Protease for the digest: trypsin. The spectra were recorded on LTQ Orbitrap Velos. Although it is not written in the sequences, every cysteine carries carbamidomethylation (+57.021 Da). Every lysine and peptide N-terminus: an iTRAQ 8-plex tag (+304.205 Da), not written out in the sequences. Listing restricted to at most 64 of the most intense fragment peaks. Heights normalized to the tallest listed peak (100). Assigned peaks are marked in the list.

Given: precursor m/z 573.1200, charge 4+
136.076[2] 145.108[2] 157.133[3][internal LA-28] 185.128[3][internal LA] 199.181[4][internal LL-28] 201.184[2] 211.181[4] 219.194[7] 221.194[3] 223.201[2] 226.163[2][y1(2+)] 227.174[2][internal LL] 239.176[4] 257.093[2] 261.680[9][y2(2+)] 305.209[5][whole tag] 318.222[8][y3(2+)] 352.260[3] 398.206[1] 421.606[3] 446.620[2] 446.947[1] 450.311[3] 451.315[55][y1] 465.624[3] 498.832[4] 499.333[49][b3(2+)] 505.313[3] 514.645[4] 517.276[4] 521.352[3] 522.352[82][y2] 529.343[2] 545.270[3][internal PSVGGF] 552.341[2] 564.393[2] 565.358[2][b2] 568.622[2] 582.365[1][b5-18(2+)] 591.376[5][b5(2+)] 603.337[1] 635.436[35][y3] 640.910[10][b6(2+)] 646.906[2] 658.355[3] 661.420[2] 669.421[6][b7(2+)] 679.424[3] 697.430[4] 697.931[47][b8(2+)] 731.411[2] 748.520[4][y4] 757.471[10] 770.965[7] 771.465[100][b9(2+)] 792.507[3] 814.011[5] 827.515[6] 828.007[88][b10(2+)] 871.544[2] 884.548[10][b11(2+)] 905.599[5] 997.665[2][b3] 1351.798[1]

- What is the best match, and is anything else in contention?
  FLKPSVGGFLLAK (very strong)

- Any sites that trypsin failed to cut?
  Zero missed sites.

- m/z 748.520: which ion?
  m/z 748.520 is assigned as y4, that is, the last 4 residues (LLAK), charge 1+.